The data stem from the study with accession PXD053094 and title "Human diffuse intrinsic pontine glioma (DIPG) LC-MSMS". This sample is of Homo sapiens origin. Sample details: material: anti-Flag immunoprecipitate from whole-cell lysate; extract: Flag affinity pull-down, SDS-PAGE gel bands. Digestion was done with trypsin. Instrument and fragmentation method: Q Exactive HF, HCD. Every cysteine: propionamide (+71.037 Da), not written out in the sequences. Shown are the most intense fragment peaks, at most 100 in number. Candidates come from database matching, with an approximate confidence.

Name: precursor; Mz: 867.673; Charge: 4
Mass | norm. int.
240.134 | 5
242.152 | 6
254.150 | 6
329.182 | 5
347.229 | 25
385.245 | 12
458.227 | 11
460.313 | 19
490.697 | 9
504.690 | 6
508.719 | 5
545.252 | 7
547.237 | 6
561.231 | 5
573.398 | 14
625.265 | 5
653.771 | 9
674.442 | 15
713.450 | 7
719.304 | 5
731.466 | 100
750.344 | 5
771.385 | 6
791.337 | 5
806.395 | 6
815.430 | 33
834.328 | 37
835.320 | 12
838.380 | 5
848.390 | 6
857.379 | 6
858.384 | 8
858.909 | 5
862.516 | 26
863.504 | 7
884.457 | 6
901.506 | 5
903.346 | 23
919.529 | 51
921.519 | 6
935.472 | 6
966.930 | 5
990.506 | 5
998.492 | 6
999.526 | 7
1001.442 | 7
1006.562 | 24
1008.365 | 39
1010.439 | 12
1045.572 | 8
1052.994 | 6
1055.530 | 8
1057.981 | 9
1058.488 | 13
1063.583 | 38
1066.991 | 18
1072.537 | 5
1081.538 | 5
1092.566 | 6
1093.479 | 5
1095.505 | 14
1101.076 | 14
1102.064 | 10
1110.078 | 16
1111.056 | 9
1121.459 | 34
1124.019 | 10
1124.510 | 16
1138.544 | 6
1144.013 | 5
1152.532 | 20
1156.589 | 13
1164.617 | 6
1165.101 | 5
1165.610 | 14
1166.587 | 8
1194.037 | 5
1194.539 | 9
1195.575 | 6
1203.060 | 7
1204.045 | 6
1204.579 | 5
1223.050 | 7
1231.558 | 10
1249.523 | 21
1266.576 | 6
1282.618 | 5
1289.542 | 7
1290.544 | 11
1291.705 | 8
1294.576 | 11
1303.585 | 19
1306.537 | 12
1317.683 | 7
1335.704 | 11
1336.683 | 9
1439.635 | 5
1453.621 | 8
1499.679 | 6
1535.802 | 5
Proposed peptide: KEAESCDCLQGFQLTHSLGGGTGSGMGTLLISK - 75%; else KEAESCDCLQGFQLTHSLGGGTGSGMGTLLLSK - 25%
These differ only by I and L, which have the same mass.
Neutral mass: 3466.663 Da
Fragment ions, taking the likeliest candidate: 240.134 is b2-H2O+; 242.152 is int. LQ; 329.182 is b3+; 347.229 is y3+; 385.245 is int. GTLL; 458.227 is b4+; 460.313 is y4+; 504.690 is b8++; 545.252 is b5+; 561.231 is b9++; 573.398 is y5+; 625.265 is b10++; 653.771 is b11++; 674.442 is y6+; 713.450 is y7-H2O+; 719.304 is b6+; 731.466 is y7+; 791.337 is b13++; 834.328 is b7+; 862.516 is y8+; 901.506 is y9-H2O+; 919.529 is y9+; 966.930 is b16++; 999.526 is y21-NH3++; 1001.442 is b17-H2O++; 1006.562 is y10+; 1008.365 is b8+; 1010.439 is b17++; 1045.572 is y11-H2O+; 1057.981 is b18-H2O++; 1058.488 is b18-NH3++; 1063.583 is y11+; 1066.991 is b18++; 1095.505 is b19++; 1101.076 is y23-H2O++; 1110.078 is y23++; 1121.459 is b9+; 1124.019 is b20++; 1144.013 is b21-NH3++; 1152.532 is b21++; 1164.617 is y12+; 1165.101 is y24-H2O++; 1165.610 is y24-NH3++; 1194.037 is b22-H2O++; 1194.539 is b22-NH3++; 1203.060 is b22++; 1223.050 is b23-NH3++; 1231.558 is b23++; 1249.523 is b10+; 1266.576 is b24-NH3++; 1294.576 is b25-H2O++; 1303.585 is b25++; 1306.537 is b11+; 1317.683 is y26++; 1335.704 is y15+; 1439.635 is b28-NH3++; 1453.621 is b12+; 1535.802 is y17+